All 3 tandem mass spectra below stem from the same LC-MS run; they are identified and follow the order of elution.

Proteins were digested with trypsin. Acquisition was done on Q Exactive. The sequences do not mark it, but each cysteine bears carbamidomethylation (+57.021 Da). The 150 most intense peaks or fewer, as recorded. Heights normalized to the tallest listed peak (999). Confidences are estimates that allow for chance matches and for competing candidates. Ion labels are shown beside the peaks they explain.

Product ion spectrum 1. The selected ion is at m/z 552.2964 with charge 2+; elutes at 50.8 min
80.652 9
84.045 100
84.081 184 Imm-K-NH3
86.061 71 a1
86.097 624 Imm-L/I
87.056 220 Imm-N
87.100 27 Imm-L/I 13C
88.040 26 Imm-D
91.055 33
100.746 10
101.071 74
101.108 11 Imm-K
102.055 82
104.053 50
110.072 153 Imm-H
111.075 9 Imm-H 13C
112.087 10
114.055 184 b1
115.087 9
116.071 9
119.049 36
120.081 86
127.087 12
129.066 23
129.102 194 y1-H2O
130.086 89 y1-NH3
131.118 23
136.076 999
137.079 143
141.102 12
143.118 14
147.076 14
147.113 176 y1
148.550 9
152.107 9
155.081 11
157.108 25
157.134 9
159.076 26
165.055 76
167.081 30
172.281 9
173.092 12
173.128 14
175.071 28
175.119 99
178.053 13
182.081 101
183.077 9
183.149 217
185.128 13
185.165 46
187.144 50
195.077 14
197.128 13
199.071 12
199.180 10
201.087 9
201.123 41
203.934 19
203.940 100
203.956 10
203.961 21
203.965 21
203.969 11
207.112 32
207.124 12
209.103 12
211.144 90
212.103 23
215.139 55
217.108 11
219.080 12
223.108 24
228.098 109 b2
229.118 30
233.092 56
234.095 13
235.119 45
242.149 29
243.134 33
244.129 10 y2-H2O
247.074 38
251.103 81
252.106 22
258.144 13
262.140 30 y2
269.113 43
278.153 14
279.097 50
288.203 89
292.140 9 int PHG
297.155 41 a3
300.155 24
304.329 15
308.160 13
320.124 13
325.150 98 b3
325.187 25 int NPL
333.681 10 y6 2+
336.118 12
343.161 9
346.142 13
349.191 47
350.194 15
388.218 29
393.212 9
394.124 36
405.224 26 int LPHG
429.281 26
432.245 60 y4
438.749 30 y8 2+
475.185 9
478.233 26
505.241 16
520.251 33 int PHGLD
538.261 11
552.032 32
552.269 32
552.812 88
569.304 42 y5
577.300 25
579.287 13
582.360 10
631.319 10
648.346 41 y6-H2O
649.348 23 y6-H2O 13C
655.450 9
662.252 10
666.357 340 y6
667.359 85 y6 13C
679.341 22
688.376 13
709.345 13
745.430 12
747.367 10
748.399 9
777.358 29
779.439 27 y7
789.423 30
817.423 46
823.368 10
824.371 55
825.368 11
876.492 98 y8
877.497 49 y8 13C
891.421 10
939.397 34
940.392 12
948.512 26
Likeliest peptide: [+42.0106]-ANPLPHGLDK (prob. 0.99)
Likely co-fragmented peptide: YDDMVEAMK/2 at m/z 551.23, with 278.153 -> y2; 279.097 -> b2; 349.191 -> y3; 394.124 -> b3; 478.233 -> y4; 577.300 -> y5; 823.368 -> y7

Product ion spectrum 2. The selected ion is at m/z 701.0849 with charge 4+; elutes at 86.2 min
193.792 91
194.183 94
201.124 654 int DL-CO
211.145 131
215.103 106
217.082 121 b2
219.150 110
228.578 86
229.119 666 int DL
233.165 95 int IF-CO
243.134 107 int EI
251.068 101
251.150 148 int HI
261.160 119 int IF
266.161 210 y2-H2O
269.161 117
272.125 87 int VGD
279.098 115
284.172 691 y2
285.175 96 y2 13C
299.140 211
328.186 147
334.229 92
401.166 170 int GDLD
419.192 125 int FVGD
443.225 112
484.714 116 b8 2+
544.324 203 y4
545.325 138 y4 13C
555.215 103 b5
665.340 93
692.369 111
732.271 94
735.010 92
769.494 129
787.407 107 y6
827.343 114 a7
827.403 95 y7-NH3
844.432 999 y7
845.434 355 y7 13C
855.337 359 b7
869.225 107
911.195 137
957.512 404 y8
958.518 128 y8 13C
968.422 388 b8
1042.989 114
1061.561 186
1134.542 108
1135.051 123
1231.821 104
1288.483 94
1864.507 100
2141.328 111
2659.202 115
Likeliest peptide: DTSNHYHIFVGDLDTEIGNEFLHK (prob. 0.90)

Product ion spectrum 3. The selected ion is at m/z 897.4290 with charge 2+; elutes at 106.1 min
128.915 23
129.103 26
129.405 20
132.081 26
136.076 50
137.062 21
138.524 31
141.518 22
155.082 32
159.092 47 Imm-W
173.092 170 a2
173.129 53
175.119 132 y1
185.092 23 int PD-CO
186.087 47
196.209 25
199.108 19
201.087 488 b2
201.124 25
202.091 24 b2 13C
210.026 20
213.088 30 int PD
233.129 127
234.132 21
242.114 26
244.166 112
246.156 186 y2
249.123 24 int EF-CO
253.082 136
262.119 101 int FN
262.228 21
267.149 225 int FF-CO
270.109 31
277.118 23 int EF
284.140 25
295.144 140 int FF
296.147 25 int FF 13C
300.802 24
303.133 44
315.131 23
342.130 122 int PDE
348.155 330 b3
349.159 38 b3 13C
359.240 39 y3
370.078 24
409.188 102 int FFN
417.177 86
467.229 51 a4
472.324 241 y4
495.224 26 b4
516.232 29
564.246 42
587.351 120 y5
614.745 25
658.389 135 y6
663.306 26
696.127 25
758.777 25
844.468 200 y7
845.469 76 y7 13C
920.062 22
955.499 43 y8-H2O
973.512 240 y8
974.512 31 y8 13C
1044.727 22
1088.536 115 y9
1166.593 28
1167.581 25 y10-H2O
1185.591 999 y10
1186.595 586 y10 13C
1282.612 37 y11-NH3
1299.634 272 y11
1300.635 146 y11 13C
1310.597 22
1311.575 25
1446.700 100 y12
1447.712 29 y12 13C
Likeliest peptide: AEFFNPDEWADLIAR (prob. 0.99)